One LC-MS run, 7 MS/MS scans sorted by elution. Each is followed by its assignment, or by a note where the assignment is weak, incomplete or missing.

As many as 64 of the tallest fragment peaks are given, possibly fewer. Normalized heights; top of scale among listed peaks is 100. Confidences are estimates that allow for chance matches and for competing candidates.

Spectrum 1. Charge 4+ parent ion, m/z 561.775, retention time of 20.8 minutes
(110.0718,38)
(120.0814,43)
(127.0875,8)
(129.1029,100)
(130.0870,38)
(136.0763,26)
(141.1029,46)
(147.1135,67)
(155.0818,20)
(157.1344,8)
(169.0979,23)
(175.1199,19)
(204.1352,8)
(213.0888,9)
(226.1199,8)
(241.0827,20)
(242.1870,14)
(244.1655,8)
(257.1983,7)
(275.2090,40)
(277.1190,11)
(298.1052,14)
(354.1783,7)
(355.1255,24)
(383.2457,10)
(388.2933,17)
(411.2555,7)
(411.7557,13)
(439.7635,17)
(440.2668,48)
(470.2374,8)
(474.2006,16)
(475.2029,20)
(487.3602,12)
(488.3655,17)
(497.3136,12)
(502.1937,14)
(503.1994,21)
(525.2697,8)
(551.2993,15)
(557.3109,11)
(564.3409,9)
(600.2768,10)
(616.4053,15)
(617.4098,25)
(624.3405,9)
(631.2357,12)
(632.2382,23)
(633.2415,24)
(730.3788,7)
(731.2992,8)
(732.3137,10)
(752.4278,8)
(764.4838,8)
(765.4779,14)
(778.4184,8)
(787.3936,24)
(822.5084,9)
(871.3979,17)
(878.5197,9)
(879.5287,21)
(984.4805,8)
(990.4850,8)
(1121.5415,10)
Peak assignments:
- imm. H, 110.0718
- y1-H2O, 129.1029
- y1-NH3, 130.0870
- imm. Y, 136.0763
- a2, 141.1029
- y1, 147.1135
- b2, 169.0979
- y2, 204.1352
- int(PQQ), 354.1783
- y4, 470.2374
- y14+++, 525.2697
- b6, 600.2768
- y14++, 787.3936
- y8, 871.3979
- y9, 984.4805
- y10, 1121.5415
Candidates: {"APPGYNAPQQVHITQGDHEGK": "90%"}
Matched intensity: 38%

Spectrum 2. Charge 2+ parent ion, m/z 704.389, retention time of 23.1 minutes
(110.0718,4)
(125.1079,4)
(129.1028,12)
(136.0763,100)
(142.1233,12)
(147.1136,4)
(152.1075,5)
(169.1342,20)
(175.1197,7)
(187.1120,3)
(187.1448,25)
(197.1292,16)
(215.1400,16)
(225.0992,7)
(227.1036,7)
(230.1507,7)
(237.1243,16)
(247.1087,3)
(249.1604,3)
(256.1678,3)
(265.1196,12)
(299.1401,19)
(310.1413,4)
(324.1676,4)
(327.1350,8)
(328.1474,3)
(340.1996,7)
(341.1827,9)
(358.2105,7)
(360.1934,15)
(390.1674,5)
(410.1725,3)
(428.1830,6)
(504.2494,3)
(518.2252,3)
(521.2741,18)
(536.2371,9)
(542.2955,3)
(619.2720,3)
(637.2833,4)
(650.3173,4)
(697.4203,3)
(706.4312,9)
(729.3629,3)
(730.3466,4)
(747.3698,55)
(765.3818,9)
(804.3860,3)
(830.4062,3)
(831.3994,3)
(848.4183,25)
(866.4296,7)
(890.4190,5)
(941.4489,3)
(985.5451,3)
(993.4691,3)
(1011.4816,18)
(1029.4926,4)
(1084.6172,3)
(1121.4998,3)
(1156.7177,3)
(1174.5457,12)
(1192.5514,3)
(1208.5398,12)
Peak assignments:
- imm. H, 110.0718
- y1, 175.1197
- b2, 225.0992
- b3, 324.1676
- y7++, 358.2105
- y10, 985.5451
- y11, 1084.6172
Candidates: {"SHVVNVGATPGLTR": "90%"}
Matched intensity: 6%
Probable second peptide in the scan: LTYYTPEYQTK (2+), giving y1 147.1136, b2 215.1400, y6 765.3818, y7 866.4296, y8 1029.4926, y9 1192.5514

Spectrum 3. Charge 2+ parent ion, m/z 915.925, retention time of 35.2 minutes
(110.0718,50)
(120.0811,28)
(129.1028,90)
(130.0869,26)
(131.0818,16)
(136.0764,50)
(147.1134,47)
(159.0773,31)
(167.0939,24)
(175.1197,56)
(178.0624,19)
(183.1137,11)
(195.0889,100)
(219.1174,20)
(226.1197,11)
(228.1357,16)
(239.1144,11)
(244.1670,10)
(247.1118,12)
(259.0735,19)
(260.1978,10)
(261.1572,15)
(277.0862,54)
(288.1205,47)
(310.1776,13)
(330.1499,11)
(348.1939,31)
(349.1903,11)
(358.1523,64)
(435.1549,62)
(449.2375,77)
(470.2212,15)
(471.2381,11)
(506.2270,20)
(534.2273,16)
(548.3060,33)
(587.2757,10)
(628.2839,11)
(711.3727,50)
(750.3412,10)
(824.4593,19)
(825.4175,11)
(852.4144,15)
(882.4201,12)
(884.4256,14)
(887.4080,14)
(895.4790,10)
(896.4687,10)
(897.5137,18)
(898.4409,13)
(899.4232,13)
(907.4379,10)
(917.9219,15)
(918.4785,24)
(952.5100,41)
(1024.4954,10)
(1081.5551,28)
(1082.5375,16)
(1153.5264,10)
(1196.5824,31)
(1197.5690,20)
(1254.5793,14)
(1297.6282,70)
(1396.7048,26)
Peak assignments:
- y1-H2O, 129.1028
- y1-NH3, 130.0869
- a2, 131.0818
- imm. Y, 136.0764
- y1, 147.1134
- b2, 159.0773
- int(M[Oxidation]V-CO), 219.1174
- int(M[Oxidation]V), 247.1118
- int(EM[Oxidation]-H2O), 259.0735
- y2, 261.1572
- int(EM[Oxidation]), 277.0862
- b3, 288.1205
- y3, 348.1939
- b4, 435.1549
- y4, 449.2375
- a5, 506.2270
- b5, 534.2273
- y5, 548.3060
- y6, 711.3727
- y7, 824.4593
- y9, 952.5100
- y10, 1081.5551
- y11, 1196.5824
- y12, 1297.6282
- y13, 1396.7048
Candidates: {"SAEM[Oxidation]VTDEGAIYVTSNK": "99%"}
Matched intensity: 55%

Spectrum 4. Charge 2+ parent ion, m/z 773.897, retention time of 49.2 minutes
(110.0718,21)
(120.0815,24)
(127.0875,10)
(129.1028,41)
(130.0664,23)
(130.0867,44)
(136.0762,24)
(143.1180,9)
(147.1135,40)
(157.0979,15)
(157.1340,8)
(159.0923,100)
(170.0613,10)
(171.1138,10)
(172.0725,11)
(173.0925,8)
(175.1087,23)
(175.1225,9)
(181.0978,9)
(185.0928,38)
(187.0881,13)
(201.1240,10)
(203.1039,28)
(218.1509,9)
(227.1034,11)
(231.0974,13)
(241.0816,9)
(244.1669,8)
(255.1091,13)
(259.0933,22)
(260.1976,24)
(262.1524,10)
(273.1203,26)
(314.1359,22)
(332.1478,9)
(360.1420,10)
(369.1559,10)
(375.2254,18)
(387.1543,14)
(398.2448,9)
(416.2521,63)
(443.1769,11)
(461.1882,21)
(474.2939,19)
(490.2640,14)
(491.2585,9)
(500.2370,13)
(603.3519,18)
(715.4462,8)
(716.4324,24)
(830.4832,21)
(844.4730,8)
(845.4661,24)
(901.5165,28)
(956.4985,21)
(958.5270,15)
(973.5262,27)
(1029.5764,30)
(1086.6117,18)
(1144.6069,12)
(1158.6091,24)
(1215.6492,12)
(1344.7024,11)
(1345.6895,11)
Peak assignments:
- y1-H2O, 129.1028
- y1-NH3, 130.0867
- y1, 147.1135
- a2, 175.1087
- b2-H2O, 185.0928
- b2, 203.1039
- y2, 260.1976
- b3-H2O, 314.1359
- b3, 332.1478
- int(TEE), 360.1420
- y3, 375.2254
- int(QEE), 387.1543
- b4-H2O, 443.1769
- b4, 461.1882
- y4, 474.2939
- int(EELQ), 500.2370
- y6, 716.4324
- y7, 845.4661
- y8-NH3, 956.4985
- y8, 973.5262
- y9, 1086.6117
- y10, 1215.6492
- y11, 1344.7024
Candidates: {"TTEELQEEIVDLK": "99%"}
Matched intensity: 42%
Probable second peptide in the scan: EAWEQANIIEVSR (2+), giving y2 262.1524, y4 490.2640, y5 603.3519, y7 830.4832, y8 901.5165, y9 1029.5764

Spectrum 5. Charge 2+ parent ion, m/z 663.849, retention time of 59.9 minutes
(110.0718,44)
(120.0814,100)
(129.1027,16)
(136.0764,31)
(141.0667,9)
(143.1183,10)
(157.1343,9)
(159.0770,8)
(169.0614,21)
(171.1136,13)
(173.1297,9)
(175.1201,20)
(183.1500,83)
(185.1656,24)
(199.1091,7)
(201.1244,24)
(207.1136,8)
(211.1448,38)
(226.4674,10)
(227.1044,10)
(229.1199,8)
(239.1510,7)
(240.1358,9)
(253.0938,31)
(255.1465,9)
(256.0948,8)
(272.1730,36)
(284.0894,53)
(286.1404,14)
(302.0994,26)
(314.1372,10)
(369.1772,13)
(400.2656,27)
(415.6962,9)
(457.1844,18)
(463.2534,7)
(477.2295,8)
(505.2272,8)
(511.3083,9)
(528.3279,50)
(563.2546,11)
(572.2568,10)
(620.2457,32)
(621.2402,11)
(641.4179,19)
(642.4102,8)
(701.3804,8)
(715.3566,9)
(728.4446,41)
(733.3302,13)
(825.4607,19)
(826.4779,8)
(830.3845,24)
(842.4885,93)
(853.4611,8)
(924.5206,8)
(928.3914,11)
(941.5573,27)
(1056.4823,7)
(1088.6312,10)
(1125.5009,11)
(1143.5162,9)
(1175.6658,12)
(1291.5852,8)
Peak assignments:
- imm. F, 120.0814
- y1-H2O, 129.1027
- a2, 185.1656
- y5, 463.2534
- y8-NH3, 853.4611
Candidates: {"VLDEFFLSTAGK": "60%"}

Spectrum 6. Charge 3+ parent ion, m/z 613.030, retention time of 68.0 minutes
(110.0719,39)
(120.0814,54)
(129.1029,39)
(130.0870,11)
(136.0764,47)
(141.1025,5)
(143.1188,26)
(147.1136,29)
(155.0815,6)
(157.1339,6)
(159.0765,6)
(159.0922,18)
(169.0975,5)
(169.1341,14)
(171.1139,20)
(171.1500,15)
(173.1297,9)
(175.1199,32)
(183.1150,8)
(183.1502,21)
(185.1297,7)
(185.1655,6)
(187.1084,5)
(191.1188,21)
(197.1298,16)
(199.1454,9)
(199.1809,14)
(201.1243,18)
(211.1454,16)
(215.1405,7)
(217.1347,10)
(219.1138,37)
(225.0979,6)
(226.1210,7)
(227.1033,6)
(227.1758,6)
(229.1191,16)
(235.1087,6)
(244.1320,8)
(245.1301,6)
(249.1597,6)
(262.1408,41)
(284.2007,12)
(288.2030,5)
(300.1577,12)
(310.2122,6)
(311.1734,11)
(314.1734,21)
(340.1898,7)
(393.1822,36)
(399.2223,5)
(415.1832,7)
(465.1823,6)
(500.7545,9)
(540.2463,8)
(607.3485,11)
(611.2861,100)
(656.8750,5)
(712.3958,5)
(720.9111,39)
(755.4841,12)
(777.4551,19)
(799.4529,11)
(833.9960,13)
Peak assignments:
- imm. H, 110.0719
- imm. F, 120.0814
- a2, 143.1188
- b2, 171.1139
- y1, 175.1199
- b3, 284.2007
- y10++, 607.3485
- y13-NH3++, 712.3958
- y13++, 720.9111
- y14++, 777.4551
- y15++, 833.9960
Candidates: {"GILLGAVHGIVESLFRR": "90%"}
Matched intensity: 26%

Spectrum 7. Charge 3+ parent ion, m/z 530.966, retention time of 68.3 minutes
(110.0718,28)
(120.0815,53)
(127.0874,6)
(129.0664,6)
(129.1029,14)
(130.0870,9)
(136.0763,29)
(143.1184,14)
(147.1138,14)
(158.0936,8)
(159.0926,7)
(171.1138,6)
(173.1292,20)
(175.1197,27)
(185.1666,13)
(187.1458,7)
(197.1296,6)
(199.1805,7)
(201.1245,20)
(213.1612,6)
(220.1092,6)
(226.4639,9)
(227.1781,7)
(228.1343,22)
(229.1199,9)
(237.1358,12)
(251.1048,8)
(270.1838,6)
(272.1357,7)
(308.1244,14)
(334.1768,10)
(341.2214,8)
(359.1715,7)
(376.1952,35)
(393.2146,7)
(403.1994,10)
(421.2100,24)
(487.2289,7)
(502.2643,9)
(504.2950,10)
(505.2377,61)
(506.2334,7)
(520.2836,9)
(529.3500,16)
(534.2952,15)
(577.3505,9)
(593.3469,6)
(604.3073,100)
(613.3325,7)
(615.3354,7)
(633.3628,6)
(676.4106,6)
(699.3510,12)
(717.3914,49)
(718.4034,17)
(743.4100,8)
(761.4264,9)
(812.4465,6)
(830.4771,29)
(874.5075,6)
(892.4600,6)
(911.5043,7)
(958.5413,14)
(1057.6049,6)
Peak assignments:
- imm. Y, 136.0763
- int(GL-CO), 143.1184
- y1-NH3, 158.0936
- int(GL), 171.1138
- a2, 173.1292
- y1, 175.1197
- int(LV-CO), 185.1666
- int(LL-CO), 199.1805
- b2, 201.1245
- int(LV), 213.1612
- int(LL), 227.1781
- int(VQ), 228.1343
- int(VE), 229.1199
- int(SY), 251.1048
- int(GLV), 270.1838
- y2-NH3, 272.1357
- int(SYG), 308.1244
- int(YGL), 334.1768
- int(LVQ), 341.2214
- y3-NH3, 359.1715
- y3, 376.1952
- a4, 393.2146
- b4-H2O, 403.1994
- b4, 421.2100
- y4-H2O, 487.2289
- y4, 505.2377
- b5, 534.2952
- y5, 604.3073
- b6, 633.3628
- y6, 717.3914
- b7-H2O, 743.4100
- b7, 761.4264
- y7, 830.4771
- b8, 874.5075
- y8, 958.5413
- y9, 1057.6049
Candidates: {"ISYGLVQLLVESNR": "99%"}
Matched intensity: 67%

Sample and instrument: The proteins underwent trypsin digestion. Method used for fragmentation: HCD.